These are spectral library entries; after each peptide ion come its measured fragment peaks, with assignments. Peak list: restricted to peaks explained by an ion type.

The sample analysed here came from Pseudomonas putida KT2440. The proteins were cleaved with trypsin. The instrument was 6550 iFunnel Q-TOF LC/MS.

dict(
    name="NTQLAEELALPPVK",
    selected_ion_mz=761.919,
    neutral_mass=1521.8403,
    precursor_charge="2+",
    Mz=[440.286,1066.595,86.096,72.080,101.071,457.238,216.098,84.044,553.373,344.156,326.151,343.233,510.265,970.486,753.419,188.101,528.282],
    rel_int=[999,342,284,264,255,234,184,155,149,122,104,99,93,93,92,80,80],
    ann=["y4","y10","imm. L/I","imm. V","imm. Q","b4","b2","imm. E-H2O","y5","b3","b3-H2O","y3","b5-H2O","b9","precursor-NH3++","a2","b5"]
)
Confidence in the match: 99%

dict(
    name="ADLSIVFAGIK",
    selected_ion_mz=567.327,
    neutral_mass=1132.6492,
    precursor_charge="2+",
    Mz=[86.097,369.175,72.081,634.389,834.506,535.327,747.478,300.153,482.261,387.190,947.588,201.123,187.070,388.259,242.149,129.103,88.039,159.077,500.277,272.157,465.299,474.304],
    rel_int=[999,301,288,275,212,211,199,180,174,160,155,153,151,151,139,131,118,93,90,56,53,49],
    ann=["imm. L/I","b4-H2O","imm. V","y6","y8","y5","y7","b3","b5-H2O","b4","y9","internal LS","b2","y4","internal AGI","y1-H2O","imm. D","a2","b5","a3","y9-H2O++","y9++"]
)
Confidence in the match: 99%

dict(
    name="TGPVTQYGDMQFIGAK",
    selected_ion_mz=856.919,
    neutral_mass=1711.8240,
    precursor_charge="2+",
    Mz=[778.391,70.064,777.884,275.173,966.476,1129.526,147.111,1358.628,388.255,535.319,1257.595,747.369,355.193,1438.675,256.129,566.295,438.235,230.112,848.421,298.178,131.079,86.096,101.070,141.064,794.422,584.301,426.235,337.185],
    rel_int=[999,997,952,632,555,548,490,456,445,439,416,387,342,330,245,224,219,218,206,203,174,171,164,160,158,147,122,120],
    ann=["y14++ iso1","imm. P","y14++","y3","y9","y10","y1","y12","y4","y5","y11","b7","b4","b13","b3","b6-H2O","b5-H2O","internal TQ","precursor-NH3++","internal PVT","a2","imm. L/I","imm. Q","b2-H2O","y7","b6","internal PVTQ","b4-H2O"]
)
Confidence in the match: 90%

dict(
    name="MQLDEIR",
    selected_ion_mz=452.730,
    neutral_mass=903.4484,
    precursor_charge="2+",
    Mz=[104.052,645.359,86.096,260.107,444.220,532.270,773.413,175.119,443.720,243.077,756.382,88.040,417.242,288.199,112.087,387.212],
    rel_int=[999,703,634,614,310,275,196,140,129,118,118,86,84,83,74,59],
    ann=["imm. M","y5","imm. L/I","b2","precursor-NH3++","y4","y6","y1","precursor-H2O++","b2-NH3","y6-NH3","imm. D","y3","y2","imm. R-NH3","y6++"]
)
Confidence in the match: 99%